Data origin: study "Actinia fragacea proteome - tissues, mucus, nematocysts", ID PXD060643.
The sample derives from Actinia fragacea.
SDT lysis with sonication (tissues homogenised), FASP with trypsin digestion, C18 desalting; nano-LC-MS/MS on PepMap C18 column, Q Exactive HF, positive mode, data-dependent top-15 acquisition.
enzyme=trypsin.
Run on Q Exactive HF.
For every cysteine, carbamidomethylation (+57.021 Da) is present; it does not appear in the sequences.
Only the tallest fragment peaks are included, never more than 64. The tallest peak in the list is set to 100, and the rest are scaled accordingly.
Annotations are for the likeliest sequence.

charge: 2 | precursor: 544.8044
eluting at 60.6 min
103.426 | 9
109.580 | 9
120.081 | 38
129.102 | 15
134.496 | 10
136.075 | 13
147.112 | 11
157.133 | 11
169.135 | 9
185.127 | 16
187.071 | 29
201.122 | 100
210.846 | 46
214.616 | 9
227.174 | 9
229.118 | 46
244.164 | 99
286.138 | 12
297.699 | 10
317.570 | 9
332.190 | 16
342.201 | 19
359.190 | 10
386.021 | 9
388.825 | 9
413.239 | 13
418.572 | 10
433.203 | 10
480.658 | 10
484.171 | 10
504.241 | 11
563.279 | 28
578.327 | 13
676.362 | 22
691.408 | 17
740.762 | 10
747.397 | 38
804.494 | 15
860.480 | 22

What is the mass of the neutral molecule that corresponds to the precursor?
It is 1087.594 Da, since (m/z − 1.00728) × 2 gives that value.

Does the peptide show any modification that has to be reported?
No, none.

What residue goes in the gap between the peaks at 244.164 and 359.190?
Observed difference: 115.026. Matching residue: aspartate (D). Residue mass: 115.027.

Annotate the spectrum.
* 147.112 = y1
* 244.164 = y2
* 359.190 = y3
* 563.279 = y5
* 676.362 = y6
* 747.397 = y7
* 860.480 = y8
* 229.118 = b2
* 342.201 = b3
* 413.239 = b4
* 129.102 = y1-18
* 201.122 = a2
* 157.133 = internal-IA-28
* 185.127 = internal-IA
* 227.174 = internal-II
* 433.203 = internal-LGFD
* 120.081 = F immonium

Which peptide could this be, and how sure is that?
- DIIALGFDPK (almost certain)
Apparently also in the isolation window: DAVLLVFANK (2+, m/z 545.32): b2 187.071, b3 286.138, y3 332.190, y5 578.327, y6 691.408, y7 804.494